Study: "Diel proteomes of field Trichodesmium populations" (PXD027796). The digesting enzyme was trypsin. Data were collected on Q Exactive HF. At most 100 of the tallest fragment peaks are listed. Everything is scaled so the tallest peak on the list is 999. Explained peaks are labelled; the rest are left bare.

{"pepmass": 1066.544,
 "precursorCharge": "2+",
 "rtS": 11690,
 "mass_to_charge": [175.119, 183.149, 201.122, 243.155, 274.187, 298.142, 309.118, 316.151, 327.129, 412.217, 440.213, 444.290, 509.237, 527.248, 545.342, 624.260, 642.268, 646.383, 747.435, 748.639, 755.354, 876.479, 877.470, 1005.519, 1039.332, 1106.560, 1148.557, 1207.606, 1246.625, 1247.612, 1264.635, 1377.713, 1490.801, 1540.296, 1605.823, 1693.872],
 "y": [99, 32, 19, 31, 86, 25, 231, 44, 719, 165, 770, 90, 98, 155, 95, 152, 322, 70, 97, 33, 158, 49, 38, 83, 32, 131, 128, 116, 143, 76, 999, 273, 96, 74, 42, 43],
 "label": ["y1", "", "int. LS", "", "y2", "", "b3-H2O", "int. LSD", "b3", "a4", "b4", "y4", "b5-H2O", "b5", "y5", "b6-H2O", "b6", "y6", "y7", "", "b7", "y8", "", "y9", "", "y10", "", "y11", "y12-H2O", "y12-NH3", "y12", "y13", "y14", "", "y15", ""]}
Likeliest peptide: [Gln->pyro-Glu]-QSQLSDLIGTTEETTTGIVR
Confidence in the match: 0.99
PTMs: cyclisation to pyroglutamate on the N-terminus; Elemental formula: C89H150N24O36; Explained intensity: 92%; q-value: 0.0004; Neutral mass: 2131.073 Da; Residues whose order the peaks leave open: Q1-Q3, G17-I18